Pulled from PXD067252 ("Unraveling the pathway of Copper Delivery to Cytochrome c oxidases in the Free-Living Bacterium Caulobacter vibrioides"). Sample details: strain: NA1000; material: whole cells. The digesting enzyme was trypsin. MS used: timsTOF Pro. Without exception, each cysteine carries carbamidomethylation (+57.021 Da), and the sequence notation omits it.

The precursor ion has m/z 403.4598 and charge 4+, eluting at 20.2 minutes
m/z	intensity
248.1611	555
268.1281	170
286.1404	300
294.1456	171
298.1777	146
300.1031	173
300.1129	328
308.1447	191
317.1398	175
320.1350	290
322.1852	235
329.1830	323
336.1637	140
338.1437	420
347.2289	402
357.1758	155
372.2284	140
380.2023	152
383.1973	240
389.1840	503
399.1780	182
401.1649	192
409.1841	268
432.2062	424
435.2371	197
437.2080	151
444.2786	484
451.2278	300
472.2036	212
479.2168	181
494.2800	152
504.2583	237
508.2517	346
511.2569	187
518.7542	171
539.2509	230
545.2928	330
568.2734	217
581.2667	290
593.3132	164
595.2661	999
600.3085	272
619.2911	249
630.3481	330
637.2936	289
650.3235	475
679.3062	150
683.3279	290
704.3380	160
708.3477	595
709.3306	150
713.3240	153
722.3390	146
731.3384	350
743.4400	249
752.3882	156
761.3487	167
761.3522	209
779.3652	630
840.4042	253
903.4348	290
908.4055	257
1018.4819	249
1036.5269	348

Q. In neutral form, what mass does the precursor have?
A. Mass (neutral) 1609.810 Da, computed as (m/z − 1.00728) × 4.

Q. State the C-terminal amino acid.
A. Lysine [K].

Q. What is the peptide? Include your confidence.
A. MKEAAEAHLGEPVTK 99%

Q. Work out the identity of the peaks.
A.
248.1611,y(2)
347.2289,y(3)
444.2786,y(4)
630.3481,y(6)
743.4400,y(7)
451.2278,y(13)^3
389.1840,b(3)
731.3384,b(7)
713.3240,b(7)-H2O